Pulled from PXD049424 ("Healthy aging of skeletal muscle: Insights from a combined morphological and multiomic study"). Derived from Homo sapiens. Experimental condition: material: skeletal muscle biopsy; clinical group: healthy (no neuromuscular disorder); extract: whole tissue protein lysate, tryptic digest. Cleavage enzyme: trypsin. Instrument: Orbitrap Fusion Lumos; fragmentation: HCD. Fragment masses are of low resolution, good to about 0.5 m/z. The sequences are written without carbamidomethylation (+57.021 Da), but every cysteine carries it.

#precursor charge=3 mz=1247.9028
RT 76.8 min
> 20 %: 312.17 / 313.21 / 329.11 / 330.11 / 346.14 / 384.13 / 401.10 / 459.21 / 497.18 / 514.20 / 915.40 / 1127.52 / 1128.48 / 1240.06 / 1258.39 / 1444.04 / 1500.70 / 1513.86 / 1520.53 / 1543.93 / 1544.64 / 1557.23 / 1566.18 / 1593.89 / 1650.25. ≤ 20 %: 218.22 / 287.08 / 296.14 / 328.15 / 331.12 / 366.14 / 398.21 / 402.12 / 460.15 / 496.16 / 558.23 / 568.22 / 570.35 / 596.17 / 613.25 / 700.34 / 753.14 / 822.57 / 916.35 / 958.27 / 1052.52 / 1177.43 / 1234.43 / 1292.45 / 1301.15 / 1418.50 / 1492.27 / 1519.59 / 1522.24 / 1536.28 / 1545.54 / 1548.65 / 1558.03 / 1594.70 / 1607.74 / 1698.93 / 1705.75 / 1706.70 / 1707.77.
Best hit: NSQALVSDMDYR(cit)NYLHQWTCMPDQNDVIQAK
Confidence: tentative
Competing matches: NSQALVSDMDYRNYLHQWTCMPDQNDVIQAK isolated at M+1, tentative
Protein match: Nebulin (NEB, P20929); Protein's organism: Homo sapiens; Measured neutral mass: 3740.687 Da
Peaks accounted for, taking the likeliest candidate: [(218.22, "y2"), (328.15, "y3-H2O"), (329.11, "y3-NH3"), (330.11, "b3"), (346.14, "y3"), (384.13, "b4-NH3"), (401.10, "b4"), (402.12, "b4 13C"), (459.21, "y4"), (460.15, "y4 13C"), (496.16, "b5-H2O"), (497.18, "b5-NH3"), (514.20, "b5"), (558.23, "y5"), (596.17, "b6-NH3"), (613.25, "b6"), (700.34, "b7"), (915.40, "y8"), (1127.52, "y10"), (1128.48, "y10 13C"), (1258.39, "y11"), (1418.50, "y12"), (1519.59, "y13"), (1698.93, "b28++"), (1705.75, "y14"), (1706.70, "y28++")]